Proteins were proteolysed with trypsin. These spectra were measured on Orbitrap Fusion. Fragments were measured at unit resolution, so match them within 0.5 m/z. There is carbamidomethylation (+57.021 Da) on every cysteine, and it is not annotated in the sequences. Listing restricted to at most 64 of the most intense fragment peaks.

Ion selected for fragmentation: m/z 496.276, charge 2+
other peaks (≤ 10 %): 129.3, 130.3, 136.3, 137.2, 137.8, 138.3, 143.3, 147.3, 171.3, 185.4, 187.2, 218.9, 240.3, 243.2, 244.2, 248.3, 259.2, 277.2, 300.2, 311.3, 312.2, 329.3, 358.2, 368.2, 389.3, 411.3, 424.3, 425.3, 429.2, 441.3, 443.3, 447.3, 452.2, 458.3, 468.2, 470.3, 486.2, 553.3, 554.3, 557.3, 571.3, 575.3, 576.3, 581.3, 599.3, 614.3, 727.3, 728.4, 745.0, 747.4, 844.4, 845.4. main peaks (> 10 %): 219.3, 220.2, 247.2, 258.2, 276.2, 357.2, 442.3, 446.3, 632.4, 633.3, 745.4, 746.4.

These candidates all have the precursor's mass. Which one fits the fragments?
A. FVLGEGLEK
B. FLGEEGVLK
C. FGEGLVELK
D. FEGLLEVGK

The answer is A, FVLGEGLEK.

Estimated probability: 0.99
Peak labels: y1 = 147.3, y2 = 276.2, y3 = 389.3, y4 = 446.3, y5 = 575.3, y6 = 632.4, y7 = 745.4, y8 = 844.4, b2 = 247.2, y2-H2O = 258.2, y4-NH3 = 429.2, y5-H2O = 557.3, y6-H2O = 614.3, y7-H2O = 727.3, a2 = 219.3, y4 iso1 = 447.3, y5 iso1 = 576.3, y6 iso1 = 633.3, y7 iso1 = 746.4